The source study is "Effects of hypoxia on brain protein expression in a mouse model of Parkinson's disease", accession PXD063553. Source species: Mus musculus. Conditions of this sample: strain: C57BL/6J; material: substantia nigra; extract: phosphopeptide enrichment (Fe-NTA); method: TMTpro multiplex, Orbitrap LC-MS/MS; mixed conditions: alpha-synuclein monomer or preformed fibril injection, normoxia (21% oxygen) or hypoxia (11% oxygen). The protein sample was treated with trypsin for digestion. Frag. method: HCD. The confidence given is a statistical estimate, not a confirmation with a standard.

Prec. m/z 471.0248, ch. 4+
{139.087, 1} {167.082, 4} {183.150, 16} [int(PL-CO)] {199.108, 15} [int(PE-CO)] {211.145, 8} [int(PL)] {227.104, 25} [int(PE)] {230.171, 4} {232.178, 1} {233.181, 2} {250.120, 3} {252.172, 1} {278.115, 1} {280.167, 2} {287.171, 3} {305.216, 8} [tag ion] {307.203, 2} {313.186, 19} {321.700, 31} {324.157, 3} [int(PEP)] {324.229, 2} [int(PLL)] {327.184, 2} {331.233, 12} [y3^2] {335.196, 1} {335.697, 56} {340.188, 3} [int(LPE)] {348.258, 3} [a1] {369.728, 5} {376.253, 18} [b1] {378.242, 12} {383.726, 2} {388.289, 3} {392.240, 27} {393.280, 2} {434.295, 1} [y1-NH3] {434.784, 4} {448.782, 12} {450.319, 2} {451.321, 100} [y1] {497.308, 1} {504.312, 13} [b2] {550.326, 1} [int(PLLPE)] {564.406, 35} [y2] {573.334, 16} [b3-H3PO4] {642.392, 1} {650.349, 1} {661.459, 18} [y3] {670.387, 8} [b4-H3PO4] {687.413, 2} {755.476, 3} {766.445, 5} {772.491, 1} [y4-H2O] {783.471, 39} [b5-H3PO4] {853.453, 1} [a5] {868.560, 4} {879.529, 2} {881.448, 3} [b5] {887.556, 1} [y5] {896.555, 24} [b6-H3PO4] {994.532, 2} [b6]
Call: [TMTpro]-AQS[Phospho]PLLPEPLK[TMTpro] - 99%
Modifications: a TMTpro tag on the N-terminus, phosphorylation on S3 and a TMTpro tag on K11
Calculated monoisotopic mass: 1880.0669 Da
Share of listed intensity explained: 63%
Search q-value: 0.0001
Taxon: Mus musculus
Residues whose order the peaks leave open: S3-L5, P7-E8